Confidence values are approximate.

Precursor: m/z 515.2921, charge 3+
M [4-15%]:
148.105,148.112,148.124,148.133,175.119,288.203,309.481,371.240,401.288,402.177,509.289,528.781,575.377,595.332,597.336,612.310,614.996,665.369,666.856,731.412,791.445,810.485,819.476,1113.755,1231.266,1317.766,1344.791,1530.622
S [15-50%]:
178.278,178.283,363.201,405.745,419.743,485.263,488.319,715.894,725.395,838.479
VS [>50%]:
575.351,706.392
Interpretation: ITRPEQLMSSLLR, probability 0.99
Mods: none
Molecular formula: C66H118N20O20S
Monoisotopic mass: 1542.8552 Da
Matched intensity: 73%
Bond coverage: 11 of 12
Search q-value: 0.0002
Protein: 3D-(3,5/4)-trihydroxycyclohexane-1,2-dione hydrolase (iolD, P42415)
Protein positions: 157-169
Organism: Bacillus subtilis
Observed mass: 1542.854 Da
Stretches of unproven order: P4-E5
Annotated peaks: y1 = 175.12 | y2 = 288.20 | b6^2 = 363.20 | b3 = 371.24 | y3 = 401.29 | b7^2 = 419.74 | b8^2 = 485.26 | y4 = 488.32 | precursor-H2O^3 = 509.29 | b9^2 = 528.78 | y5 = 575.35 | b5 = 597.34 | y11^2 = 665.37 | y6 = 706.39 | y12^2 = 715.89 | b6 = 725.40 | a7 = 810.49 | y7 = 819.48 | b7 = 838.48

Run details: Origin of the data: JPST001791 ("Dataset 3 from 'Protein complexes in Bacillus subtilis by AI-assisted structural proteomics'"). Sample organism: Bacillus subtilis subsp. subtilis str. 168. Sample details: strain: 168; material: cells, soluble proteome; treatment: in-cell crosslinking with DSSO; extract: crosslinked peptides enriched by cation exchange and size exclusion chromatography. The protease here was trypsin. Spectra from Orbitrap Fusion Lumos.